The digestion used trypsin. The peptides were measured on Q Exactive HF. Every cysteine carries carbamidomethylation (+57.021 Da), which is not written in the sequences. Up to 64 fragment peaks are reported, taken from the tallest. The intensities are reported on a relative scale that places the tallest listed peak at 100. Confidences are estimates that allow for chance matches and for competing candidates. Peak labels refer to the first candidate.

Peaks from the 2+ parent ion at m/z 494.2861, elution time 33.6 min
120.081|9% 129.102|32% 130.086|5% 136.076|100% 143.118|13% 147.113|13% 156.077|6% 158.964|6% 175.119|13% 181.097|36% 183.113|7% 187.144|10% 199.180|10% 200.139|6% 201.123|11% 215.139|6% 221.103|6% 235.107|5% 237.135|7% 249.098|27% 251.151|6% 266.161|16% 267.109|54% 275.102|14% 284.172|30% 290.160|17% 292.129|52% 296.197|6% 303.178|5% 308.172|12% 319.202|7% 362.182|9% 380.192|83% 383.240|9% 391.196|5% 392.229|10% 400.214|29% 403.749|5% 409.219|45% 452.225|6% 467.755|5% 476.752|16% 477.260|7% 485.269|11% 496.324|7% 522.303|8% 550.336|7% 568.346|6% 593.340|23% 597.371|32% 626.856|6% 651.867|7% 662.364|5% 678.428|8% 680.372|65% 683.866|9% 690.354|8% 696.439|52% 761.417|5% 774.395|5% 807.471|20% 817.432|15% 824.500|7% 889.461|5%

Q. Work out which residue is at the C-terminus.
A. K, that is, lysine.

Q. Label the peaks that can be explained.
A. 147.113 [y1], 284.172 [y2], 383.240 [y3], 496.324 [y4], 597.371 [y5], 696.439 [y6], 824.500 [y7], 292.129 [b2], 391.196 [b3], 129.102 [y1-H2O], 130.086 [y1-NH3], 266.161 [y2-H2O], 678.428 [y6-H2O], 807.471 [y7-NH3], 403.749 [y7-H2O++], 275.102 [b2-NH3], 136.076 [imm Y]

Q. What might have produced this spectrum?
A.
  YQVTLVHK | 99%
Another precursor seems to contribute: GLHSAFTVR, charge 2, m/z 494.27; its peaks: 175.119 [y1], 308.172 [b3], 522.303 [y4], 593.340 [y5], 680.372 [y6], 817.432 [y7]